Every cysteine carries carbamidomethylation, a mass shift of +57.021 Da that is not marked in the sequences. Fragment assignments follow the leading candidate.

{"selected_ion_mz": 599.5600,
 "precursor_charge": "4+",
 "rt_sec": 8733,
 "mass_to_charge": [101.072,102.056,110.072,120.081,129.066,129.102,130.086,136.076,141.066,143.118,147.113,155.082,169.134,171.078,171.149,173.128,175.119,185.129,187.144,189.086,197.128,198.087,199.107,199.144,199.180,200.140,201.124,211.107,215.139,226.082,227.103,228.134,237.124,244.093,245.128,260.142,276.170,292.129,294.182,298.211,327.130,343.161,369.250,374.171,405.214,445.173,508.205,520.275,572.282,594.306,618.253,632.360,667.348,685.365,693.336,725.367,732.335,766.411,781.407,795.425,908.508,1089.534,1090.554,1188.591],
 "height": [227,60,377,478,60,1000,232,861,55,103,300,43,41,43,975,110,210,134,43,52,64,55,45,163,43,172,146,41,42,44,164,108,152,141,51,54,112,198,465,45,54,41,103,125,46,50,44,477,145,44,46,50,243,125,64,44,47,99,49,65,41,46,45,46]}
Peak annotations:
  147.113 y1 +K
  294.182 y2 +F
  520.275 y4 +PE
  667.348 y5 +F
  766.411 y6 +V
  1089.534 y9 +EGH
  1188.591 y10 +V
  199.144 b2 +VV
  129.102 y1-18
  130.086 y1-17
  276.170 y2-18
  405.214 y3-18
  171.149 a2
  199.107 internal-PE-28
  200.140 internal-VQ-28
  227.103 internal-PE
  228.134 internal-VQ
  244.093 internal-QD
  245.128 internal-FP
  260.142 internal-MK
  292.129 internal-YQ
  343.161 internal-VQD
  374.171 internal-FPE
  508.205 internal-QDTY
  101.072 Imm-Q
  102.056 Imm-E
  110.072 Imm-H
  120.081 Imm-F
  136.076 Imm-Y
Ranked matches:
1. VVQDTYQIMKVEGHVFPEFK picked at isotope +1: 90%
Modified residues: none; Monoisotopic mass: 2393.2090 Da; Share of listed intensity explained: 75%; Protein: Hepatocyte growth factor-regulated tyrosine kinase substrate (HGS, O14964); Species: Homo sapiens; Measured neutral mass: 2394.211 Da (M+1 peak)

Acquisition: Organism: Homo sapiens. Conditions of this sample: material: primary fibroblasts; treatment: interleukin 1-beta; extract: cytoplasmic fraction; method: Q Exactive, data-dependent, label-free. Peptides were generated by digestion with trypsin. For these spectra the fragmentation method was HCD.